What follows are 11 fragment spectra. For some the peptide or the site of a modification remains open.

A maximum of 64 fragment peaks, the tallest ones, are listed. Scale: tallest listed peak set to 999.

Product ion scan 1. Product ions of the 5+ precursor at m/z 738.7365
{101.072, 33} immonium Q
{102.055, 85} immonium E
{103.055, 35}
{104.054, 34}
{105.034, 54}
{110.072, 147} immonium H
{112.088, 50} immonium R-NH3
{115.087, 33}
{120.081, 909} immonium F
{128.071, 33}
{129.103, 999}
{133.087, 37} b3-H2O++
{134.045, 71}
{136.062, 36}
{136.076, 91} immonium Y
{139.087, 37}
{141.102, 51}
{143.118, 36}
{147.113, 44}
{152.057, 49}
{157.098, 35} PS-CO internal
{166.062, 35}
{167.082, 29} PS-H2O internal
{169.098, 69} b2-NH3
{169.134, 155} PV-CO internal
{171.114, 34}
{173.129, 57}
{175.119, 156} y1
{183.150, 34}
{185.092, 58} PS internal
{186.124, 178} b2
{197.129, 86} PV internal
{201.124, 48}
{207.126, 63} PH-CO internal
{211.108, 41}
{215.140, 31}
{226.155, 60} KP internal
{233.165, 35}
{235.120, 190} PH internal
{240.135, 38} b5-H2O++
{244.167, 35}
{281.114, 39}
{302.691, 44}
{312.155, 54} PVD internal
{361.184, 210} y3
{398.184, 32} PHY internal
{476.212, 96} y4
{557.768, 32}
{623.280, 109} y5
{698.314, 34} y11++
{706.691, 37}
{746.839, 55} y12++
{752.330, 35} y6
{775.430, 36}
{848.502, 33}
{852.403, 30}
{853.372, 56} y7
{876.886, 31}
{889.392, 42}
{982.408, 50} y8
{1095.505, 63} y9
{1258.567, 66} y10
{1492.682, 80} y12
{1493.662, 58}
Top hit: GKPVDQQDHS(ph)PKPSPSGN(deam)FIPHYLETEFDGER (less likely) or GKPVDQQDHSPKPS(ph)PSGNFIPHYLETEFDGER picked at isotope +1 (less likely) or GKPVDQQDHS(ph)PKPSPSGNFIPHYLETEFDGER picked at isotope +1 (less likely) or GKPVDQ(deam)QDHS(ph)PKPSPSGNFIPHYLETEFDGER (less likely)
Precursor neutral mass: 3688.646 Da

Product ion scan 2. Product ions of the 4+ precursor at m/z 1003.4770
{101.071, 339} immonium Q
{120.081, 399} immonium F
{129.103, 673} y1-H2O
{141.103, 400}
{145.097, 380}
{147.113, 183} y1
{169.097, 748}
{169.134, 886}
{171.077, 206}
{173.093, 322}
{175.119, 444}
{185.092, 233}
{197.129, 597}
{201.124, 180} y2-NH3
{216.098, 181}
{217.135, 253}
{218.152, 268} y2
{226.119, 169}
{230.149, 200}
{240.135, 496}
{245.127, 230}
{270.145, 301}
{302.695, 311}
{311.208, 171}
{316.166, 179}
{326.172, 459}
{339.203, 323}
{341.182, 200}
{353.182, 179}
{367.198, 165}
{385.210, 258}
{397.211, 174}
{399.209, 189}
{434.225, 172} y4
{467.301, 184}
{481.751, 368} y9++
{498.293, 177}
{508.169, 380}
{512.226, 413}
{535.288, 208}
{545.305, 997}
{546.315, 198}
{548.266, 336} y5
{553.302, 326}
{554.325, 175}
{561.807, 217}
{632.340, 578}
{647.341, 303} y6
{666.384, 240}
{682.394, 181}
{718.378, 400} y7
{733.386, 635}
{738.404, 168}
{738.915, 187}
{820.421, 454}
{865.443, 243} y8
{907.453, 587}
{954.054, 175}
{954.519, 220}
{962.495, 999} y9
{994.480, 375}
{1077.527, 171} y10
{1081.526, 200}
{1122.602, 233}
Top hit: TGQSATSNRPMS(ph)PASITSQSKPAAVPVEADPFAVNTDAK picked at isotope +2 (less likely) or TGQS(ph)ATSNRPMSPASITSQSKPAAVPVEADPFAVNTDAK picked at isotope +2 (less likely) or TGQSATS(ph)NRPMSPASITSQSKPAAVPVEADPFAVNTDAK picked at isotope +2 (less likely)
These differ only in where the modification sits.
Precursor neutral mass: 4009.879 Da (M+2 peak)

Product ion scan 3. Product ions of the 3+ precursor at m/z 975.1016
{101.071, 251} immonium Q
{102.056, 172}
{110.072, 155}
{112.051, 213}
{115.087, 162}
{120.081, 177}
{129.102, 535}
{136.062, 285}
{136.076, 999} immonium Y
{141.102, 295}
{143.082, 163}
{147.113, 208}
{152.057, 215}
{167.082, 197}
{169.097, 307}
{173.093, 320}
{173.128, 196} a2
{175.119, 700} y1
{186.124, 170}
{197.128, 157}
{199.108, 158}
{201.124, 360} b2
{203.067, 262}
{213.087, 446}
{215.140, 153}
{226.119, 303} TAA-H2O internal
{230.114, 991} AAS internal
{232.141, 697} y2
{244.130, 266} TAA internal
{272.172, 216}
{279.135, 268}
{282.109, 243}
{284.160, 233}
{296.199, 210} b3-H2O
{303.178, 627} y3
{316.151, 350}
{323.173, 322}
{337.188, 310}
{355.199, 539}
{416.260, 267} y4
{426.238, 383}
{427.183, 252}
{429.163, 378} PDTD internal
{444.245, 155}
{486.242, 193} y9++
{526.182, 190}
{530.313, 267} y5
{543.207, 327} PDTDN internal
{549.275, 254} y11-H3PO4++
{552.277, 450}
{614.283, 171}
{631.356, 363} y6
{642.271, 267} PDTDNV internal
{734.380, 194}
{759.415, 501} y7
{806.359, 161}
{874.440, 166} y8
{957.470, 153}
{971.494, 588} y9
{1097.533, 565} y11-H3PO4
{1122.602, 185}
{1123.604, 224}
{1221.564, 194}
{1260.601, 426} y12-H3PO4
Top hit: ISITAASDYPDTDNVYGS(ph)PDQTNLAGR picked at isotope +2 (highly likely)
Precursor neutral mass: 2922.283 Da (M+2 peak)

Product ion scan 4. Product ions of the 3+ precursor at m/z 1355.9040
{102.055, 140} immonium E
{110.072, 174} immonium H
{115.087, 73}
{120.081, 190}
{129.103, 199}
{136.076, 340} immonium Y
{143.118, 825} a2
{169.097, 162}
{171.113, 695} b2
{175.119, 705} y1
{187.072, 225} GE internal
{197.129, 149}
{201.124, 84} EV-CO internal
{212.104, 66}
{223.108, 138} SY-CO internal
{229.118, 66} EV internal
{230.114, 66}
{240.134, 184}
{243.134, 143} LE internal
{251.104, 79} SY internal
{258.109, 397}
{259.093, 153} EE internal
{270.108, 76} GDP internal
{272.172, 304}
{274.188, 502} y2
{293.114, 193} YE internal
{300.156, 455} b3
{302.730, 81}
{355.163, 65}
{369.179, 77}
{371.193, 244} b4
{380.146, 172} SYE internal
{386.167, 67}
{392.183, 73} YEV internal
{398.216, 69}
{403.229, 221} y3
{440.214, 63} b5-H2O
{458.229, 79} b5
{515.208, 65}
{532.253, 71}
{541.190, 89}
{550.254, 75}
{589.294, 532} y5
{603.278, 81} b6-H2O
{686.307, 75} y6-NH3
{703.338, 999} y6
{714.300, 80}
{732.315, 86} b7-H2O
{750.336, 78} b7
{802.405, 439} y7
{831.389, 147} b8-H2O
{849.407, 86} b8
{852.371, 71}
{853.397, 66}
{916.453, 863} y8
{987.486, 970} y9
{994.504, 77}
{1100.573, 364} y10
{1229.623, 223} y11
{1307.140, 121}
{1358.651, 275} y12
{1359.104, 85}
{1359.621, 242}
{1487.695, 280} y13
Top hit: GLEASYEVLGDPS(ph)HS(ph)EATSGSEDVEEELANVNGEEVR picked at isotope +1 (less likely) or GLEASYEVLGDPS(ph)HSEATS(ph)GSEDVEEELANVNGEEVR picked at isotope +1 (less likely) or GLEASYEVLGDPS(ph)HSEATSGS(ph)EDVEEELANVNGEEVR picked at isotope +1 (less likely) or GLEASYEVLGDPS(ph)HSEAT(ph)SGSEDVEEELANVNGEEVR picked at isotope +1 (less likely)
These differ only in where the modification sits.
Precursor neutral mass: 4064.690 Da (M+1 peak)

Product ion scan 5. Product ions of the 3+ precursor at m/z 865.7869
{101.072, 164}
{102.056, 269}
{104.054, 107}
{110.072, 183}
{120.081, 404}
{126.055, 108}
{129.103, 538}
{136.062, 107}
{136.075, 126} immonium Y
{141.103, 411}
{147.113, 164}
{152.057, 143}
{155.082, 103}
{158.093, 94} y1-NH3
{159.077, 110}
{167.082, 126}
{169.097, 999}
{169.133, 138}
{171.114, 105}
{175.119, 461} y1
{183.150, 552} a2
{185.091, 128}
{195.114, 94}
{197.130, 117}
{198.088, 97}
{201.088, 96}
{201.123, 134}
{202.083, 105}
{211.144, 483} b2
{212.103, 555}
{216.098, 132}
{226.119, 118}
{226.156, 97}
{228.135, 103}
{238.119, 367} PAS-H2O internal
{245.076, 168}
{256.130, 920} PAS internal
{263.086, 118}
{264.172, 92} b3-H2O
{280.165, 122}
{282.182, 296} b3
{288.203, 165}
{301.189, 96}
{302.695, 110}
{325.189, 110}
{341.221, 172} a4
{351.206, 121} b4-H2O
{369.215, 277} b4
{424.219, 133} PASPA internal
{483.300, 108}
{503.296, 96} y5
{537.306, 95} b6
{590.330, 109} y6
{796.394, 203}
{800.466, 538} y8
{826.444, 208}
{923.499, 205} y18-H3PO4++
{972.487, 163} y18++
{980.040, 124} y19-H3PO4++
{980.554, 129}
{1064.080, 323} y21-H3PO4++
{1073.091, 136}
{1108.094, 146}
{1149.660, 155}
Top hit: IPASPAISTSALYSPRT(ph)PLSAASVR picked at isotope +2 (about even) or IPASPAISTSALYS(ph)PRTPLSAASVR picked at isotope +2 (less likely) or IPASPAISTS(ph)ALYSPRTPLSAASVR picked at isotope +2 (less likely) or IPASPAIS(ph)TSALYSPRTPLSAASVR picked at isotope +2 (less likely)
These differ only in where the modification sits.
Precursor neutral mass: 2594.339 Da (M+2 peak)

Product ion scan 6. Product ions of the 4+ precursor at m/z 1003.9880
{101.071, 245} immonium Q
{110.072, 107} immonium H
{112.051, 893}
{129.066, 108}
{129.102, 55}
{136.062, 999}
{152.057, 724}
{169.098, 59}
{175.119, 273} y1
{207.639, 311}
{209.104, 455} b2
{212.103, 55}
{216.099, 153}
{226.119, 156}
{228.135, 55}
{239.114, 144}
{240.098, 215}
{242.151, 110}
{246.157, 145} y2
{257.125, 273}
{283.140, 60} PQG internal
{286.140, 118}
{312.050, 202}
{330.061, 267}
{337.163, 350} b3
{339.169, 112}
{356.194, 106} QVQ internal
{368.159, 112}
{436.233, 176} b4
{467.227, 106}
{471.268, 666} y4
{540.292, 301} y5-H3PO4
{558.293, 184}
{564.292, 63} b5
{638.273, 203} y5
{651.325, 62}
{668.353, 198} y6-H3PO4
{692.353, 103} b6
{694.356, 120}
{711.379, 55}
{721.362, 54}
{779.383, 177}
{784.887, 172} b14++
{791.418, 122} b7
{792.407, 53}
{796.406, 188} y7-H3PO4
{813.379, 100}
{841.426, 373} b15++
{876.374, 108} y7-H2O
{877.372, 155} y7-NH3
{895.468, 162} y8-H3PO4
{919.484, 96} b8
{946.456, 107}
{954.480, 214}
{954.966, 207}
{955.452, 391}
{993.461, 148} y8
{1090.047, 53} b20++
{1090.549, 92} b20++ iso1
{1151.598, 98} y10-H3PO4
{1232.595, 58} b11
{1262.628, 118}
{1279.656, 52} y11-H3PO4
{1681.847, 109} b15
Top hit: AHQVQQVQGQQAHQLPQGSQSQQIQQQVQQS(ph)PQAR picked at isotope +1 (highly likely)
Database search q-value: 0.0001 | Precursor neutral mass: 4011.923 Da (M+1 peak)

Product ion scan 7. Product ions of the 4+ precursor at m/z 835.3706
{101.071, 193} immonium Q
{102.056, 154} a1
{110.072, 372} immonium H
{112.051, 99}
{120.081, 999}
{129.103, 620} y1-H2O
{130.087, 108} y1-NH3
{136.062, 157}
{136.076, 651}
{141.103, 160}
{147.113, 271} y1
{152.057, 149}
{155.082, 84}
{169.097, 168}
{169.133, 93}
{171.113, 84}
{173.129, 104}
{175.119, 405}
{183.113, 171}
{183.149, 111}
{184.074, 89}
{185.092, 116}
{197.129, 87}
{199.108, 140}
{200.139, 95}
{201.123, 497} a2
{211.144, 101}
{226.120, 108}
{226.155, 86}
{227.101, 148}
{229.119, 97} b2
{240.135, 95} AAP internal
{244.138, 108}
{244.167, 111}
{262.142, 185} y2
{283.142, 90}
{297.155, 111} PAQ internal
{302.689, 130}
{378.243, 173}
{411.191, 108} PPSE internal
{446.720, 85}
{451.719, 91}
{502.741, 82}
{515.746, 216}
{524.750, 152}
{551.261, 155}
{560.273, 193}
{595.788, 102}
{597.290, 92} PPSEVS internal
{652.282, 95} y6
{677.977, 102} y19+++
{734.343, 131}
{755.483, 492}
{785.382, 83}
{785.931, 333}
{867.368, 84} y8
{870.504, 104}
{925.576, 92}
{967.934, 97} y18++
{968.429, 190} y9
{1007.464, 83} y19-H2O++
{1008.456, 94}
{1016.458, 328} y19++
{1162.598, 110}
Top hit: EVTS(ph)PHHPAQAAPPSEVSHTTQTSQTSSDDK picked at isotope +1 (more likely than not) or EVT(ph)SPHHPAQAAPPSEVSHTTQTSQTSSDDK picked at isotope +1 (less likely)
These differ only in where the modification sits.
Precursor neutral mass: 3337.453 Da (M+1 peak)

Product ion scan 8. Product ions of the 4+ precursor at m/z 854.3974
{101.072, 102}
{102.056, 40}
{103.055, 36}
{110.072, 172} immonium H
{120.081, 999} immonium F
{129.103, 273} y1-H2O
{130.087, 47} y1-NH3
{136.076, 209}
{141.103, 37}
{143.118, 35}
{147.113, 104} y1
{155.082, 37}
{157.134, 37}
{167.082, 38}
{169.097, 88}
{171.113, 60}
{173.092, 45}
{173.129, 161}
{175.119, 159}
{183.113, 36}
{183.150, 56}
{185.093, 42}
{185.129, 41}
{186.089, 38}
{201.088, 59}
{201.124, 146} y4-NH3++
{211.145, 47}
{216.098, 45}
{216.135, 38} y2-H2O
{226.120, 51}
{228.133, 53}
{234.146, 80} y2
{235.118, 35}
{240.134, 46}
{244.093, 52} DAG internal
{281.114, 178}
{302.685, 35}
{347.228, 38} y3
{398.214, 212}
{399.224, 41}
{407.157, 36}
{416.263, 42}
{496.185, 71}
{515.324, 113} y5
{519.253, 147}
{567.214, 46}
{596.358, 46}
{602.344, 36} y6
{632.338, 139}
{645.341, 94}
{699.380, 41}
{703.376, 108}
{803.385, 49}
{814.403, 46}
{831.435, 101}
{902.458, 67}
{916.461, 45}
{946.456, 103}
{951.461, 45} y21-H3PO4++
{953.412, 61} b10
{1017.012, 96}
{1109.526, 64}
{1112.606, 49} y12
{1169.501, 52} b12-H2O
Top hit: GNDSVSHANAFSLLADAGDHPGS(ph)PPSASASPALSK picked at isotope +2 (about even) or GNDSVSHANAFS(ph)LLADAGDHPGSPPSASASPALSK picked at isotope +2 (less likely)
These differ only in where the modification sits.
Precursor neutral mass: 3413.560 Da (M+2 peak)

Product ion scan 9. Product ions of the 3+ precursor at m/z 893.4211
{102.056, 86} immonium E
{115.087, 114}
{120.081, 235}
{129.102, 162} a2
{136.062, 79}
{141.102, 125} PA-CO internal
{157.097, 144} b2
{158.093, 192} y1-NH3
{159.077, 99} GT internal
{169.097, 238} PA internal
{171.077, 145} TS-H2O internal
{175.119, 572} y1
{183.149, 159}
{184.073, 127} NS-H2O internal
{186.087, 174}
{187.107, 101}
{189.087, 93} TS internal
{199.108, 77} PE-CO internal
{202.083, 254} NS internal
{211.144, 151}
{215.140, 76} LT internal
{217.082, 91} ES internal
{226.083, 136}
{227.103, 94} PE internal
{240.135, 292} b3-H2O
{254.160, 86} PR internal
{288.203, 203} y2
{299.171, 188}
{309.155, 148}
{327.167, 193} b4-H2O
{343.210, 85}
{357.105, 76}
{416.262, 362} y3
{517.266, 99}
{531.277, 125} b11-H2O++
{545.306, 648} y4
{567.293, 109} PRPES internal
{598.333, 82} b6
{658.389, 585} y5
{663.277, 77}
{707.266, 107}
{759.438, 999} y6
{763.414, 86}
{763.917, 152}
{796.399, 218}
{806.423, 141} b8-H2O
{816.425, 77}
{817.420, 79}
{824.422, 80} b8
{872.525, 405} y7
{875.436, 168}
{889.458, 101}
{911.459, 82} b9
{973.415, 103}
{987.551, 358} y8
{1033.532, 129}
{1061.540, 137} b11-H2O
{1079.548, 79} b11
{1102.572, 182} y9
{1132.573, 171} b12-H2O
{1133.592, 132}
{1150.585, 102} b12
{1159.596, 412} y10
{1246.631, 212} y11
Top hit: VGTSPRPESPAAS(ph)NSGDDLTIEQLR picked at isotope +1 (about even) or VGTSPRPES(ph)PAASNSGDDLTIEQLR picked at isotope +1 (about even)
These differ only in where the modification sits.
Precursor neutral mass: 2677.241 Da (M+1 peak)

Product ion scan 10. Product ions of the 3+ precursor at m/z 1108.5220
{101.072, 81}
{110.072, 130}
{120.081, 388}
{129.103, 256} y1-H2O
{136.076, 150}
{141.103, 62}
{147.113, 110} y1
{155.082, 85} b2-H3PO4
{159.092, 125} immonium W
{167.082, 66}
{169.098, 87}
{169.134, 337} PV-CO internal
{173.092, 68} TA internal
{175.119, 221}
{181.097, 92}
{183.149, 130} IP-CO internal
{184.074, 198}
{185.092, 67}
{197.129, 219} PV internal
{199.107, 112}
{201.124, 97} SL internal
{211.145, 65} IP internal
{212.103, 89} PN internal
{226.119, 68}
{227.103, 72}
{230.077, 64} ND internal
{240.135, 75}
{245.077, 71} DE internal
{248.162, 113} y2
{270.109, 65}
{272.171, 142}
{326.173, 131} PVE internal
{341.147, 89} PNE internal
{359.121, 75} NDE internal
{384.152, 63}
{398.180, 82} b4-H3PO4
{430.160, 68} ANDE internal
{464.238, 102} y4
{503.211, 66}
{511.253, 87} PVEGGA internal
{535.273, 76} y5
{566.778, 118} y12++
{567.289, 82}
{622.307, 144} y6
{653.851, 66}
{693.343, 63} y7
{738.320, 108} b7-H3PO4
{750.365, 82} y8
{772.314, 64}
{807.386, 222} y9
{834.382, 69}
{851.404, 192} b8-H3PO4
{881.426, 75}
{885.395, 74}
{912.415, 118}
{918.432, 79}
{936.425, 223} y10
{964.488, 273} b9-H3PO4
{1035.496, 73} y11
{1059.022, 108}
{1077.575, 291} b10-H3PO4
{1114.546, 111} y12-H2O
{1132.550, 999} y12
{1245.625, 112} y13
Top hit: AT(ph)WGPNELLITTANDEASLIPVEGGASASETK picked at isotope +1 (more likely than not) or ATWGPNELLIT(ph)TAN(deam)DEASLIPVEGGASASETK (less likely)
Precursor neutral mass: 3322.544 Da (M+1 peak)

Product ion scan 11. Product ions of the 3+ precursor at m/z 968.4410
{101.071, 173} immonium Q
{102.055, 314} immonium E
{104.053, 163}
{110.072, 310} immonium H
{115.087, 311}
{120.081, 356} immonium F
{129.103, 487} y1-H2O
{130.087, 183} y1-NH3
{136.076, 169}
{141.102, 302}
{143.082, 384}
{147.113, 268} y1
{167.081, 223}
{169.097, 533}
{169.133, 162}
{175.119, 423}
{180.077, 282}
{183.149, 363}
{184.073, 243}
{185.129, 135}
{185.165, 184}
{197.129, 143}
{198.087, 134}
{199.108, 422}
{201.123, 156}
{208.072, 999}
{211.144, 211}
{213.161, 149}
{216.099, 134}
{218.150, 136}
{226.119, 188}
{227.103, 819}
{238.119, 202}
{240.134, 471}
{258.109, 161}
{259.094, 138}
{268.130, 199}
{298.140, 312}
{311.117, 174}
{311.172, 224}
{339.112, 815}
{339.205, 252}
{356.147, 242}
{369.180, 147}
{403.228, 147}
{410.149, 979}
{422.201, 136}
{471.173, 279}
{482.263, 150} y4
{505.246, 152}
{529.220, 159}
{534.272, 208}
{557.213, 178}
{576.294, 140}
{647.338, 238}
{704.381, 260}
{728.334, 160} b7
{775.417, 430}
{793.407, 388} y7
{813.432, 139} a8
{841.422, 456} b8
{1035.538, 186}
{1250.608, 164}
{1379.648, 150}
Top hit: LGHSEFGLPIQS(ph)AAPS(ph)TPGTPVDSTFK picked at isotope +2 (less likely) or LGHSEFGLPIQS(ph)AAPST(ph)PGTPVDSTFK picked at isotope +2 (less likely) or LGHSEFGLPIQSAAPS(ph)T(ph)PGTPVDSTFK picked at isotope +2 (less likely) or LGHSEFGLPIQSAAPS(ph)TPGT(ph)PVDSTFK picked at isotope +2 (less likely)
These differ only in where the modification sits.
Precursor neutral mass: 2902.301 Da (M+2 peak)

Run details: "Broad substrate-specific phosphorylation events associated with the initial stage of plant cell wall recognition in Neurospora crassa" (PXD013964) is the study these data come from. Taxonomy: Neurospora crassa. Enzymatic digestion was performed using trypsin. The mass spectrometer was Q Exactive.